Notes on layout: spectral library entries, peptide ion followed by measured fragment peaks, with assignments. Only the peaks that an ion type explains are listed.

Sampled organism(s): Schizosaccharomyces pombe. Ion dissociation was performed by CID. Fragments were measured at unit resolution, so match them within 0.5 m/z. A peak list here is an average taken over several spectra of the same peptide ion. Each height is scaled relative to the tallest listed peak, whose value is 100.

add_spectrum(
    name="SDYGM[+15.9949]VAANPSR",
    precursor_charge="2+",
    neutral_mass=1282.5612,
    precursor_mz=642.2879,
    ms2={262.2: (4.21, "y(2)"), 359.2: (80.32, "y(3)"), 360.3: (6.98, "y(3) isotope"), 366.2: (2.34, "b(3)"), 473.3: (67.58, "y(4)"), 474.3: (8.95, "y(4) isotope"), 541.3: (36.77, "y(10)++"), 544.3: (62.21, "y(5)"), 545.4: (9.83, "y(5) isotope"), 552.2: (12.68, "b(5)-H2O"), 570.2: (14.65, "b(5)"), 571.1: (4.02, "b(5) isotope"), 615.3: (100.00, "y(6)"), 616.4: (19.24, "y(6) isotope"), 633.4: (43.63, "precursor-H2O++"), 651.3: (10.62, "b(6)-H2O"), 652.2: (2.88, "b(6)-H2O isotope"), 669.2: (25.63, "b(6)"), 714.4: (39.87, "y(7)"), 715.5: (8.53, "y(7) isotope"), 740.3: (20.84, "b(7)"), 741.4: (4.91, "b(7) isotope"), 793.4: (15.37, "b(8)-H2O"), 794.4: (3.64, "b(8)-H2O isotope"), 811.3: (28.54, "b(8)"), 812.4: (8.40, "b(8) isotope"), 861.4: (12.48, "y(8)"), 862.4: (4.11, "y(8) isotope"), 907.3: (15.37, "b(9)-H2O"), 908.3: (31.84, "b(9)-NH3"), 909.4: (9.29, "b(9)-NH3 isotope"), 918.5: (22.79, "y(9)"), 919.4: (5.46, "y(9) isotope"), 925.3: (40.48, "b(9)"), 926.4: (11.45, "b(9) isotope"), 1109.5: (3.99, "b(11)"), 1110.6: (2.58, "b(11) isotope")}
)
Probability correct: 0.99

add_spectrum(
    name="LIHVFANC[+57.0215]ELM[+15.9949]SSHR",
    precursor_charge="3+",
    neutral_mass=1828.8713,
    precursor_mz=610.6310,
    ms2={364.2: (10.40, "b(3)"), 365.2: (1.52, "b(3) isotope"), 463.4: (4.75, "b(4)"), 486.4: (10.30, "y(4)"), 487.4: (2.63, "y(4) isotope"), 535.3: (100.00, "y(13)+++"), 633.4: (6.70, "y(5)"), 684.6: (39.21, "y(11)++"), 734.1: (26.27, "y(12)++"), 746.3: (4.65, "y(6)"), 802.5: (15.48, "y(13)++"), 859.1: (2.04, "y(14)++"), 875.4: (3.47, "y(7)")}
)
Probability correct: 0.99

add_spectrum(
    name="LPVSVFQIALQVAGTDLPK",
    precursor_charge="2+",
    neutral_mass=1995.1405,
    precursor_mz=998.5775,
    ms2={357.4: (17.54, "y(3)"), 472.3: (11.30, "y(4)"), 630.4: (96.88, "y(6)"), 631.4: (17.43, "y(6) isotope"), 701.5: (61.87, "y(7)"), 702.5: (8.48, "y(7) isotope"), 771.4: (15.20, "b(7)"), 800.5: (45.17, "y(8)"), 884.6: (38.28, "b(8)"), 885.5: (9.06, "b(8) isotope"), 911.5: (29.59, "y(9)-NH3"), 928.5: (36.08, "y(9)"), 937.4: (10.30, "b(9)-H2O"), 938.4: (12.09, "b(9)-NH3"), 955.5: (44.41, "b(9)"), 1041.5: (63.72, "y(10)"), 1042.7: (13.26, "y(10) isotope"), 1068.5: (12.39, "b(10)"), 1112.6: (89.94, "y(11)"), 1113.6: (28.81, "y(11) isotope"), 1179.5: (14.73, "b(11)-NH3"), 1196.6: (36.16, "b(11)"), 1225.7: (30.30, "y(12)"), 1226.8: (19.45, "y(12) isotope"), 1295.7: (40.53, "b(12)"), 1296.7: (22.11, "b(12) isotope"), 1353.8: (16.20, "y(13)"), 1354.8: (12.67, "y(13) isotope"), 1366.7: (100.00, "b(13)"), 1367.8: (42.46, "b(13) isotope"), 1500.6: (38.33, "y(14)"), 1639.9: (32.13, "b(16)"), 1640.9: (18.62, "b(16) isotope"), 1686.9: (14.00, "y(16)"), 1735.0: (22.35, "b(17)-H2O"), 1736.0: (20.24, "b(17)-H2O isotope"), 1752.8: (40.99, "b(17)"), 1753.7: (22.03, "b(17) isotope")}
)
Probability correct: 0.99

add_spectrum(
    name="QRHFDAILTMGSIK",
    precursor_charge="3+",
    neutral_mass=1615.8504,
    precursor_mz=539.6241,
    ms2={342.9: (33.08, "b(5)++"), 378.4: (47.29, "b(6)++"), 404.4: (9.26, "y(4)"), 405.4: (3.41, "y(4) isotope"), 422.2: (9.95, "b(3)"), 425.9: (25.78, "b(7)-H2O++"), 434.9: (75.68, "b(7)++"), 482.5: (17.07, "b(8)-H2O++"), 491.4: (41.82, "b(8)++"), 636.4: (100.00, "y(6)"), 637.4: (22.34, "y(6) isotope"), 670.6: (11.00, "b(12)-H2O++"), 679.1: (89.40, "b(12)++"), 731.5: (11.30, "y(7)-H2O"), 732.6: (5.14, "y(7)-H2O isotope"), 738.4: (11.19, "b(6)-NH3"), 739.4: (5.32, "b(6)-NH3 isotope"), 749.5: (99.02, "y(7)"), 750.5: (35.35, "y(7) isotope"), 755.4: (28.69, "b(6)"), 756.4: (10.39, "b(6) isotope"), 862.6: (10.87, "y(8)"), 868.6: (10.12, "b(7)"), 869.5: (6.55, "b(7) isotope"), 933.6: (13.96, "y(9)"), 934.7: (6.15, "y(9) isotope")}
)
Probability correct: 0.99

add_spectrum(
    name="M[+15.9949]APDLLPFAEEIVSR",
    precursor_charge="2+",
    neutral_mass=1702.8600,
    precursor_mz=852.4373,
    ms2={544.3: (6.66, "b(5)"), 603.4: (2.80, "y(5)"), 639.4: (3.71, "b(6)-H2O"), 657.4: (23.73, "b(6)"), 658.3: (4.91, "b(6) isotope"), 732.5: (3.22, "y(6)"), 743.7: (37.40, "y(13)++"), 754.4: (2.10, "b(7)"), 803.6: (3.76, "y(7)"), 972.4: (2.80, "b(9)"), 973.6: (2.20, "b(9) isotope"), 1030.5: (3.07, "y(9)-NH3"), 1047.5: (100.00, "y(9)"), 1048.7: (25.20, "y(9) isotope"), 1160.7: (16.99, "y(10)"), 1161.6: (6.53, "y(10) isotope"), 1273.7: (3.43, "y(11)"), 1485.8: (8.87, "y(13)"), 1486.7: (4.18, "y(13) isotope")}
)
Probability correct: 0.99

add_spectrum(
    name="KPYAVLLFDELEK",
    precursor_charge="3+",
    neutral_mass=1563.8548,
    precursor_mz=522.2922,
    ms2={276.3: (4.34, "y(2)"), 336.8: (6.73, "b(6)++"), 390.7: (40.67, "y(6)++"), 393.3: (42.09, "b(7)++"), 447.3: (33.62, "y(7)++"), 466.8: (17.44, "b(8)++"), 501.2: (9.25, "y(4)-NH3"), 503.9: (23.29, "y(8)++"), 559.4: (18.77, "b(5)"), 560.3: (4.32, "b(5) isotope"), 633.4: (35.50, "y(5)"), 634.4: (5.23, "y(5) isotope"), 670.4: (2.60, "y(11)++"), 672.4: (69.38, "b(6)"), 673.4: (7.36, "b(6) isotope"), 710.0: (28.83, "b(12)++ or y(12)-H2O++"), 780.4: (100.00, "y(6)"), 781.4: (16.27, "y(6) isotope"), 893.5: (11.50, "y(7)")}
)
Probability correct: 0.99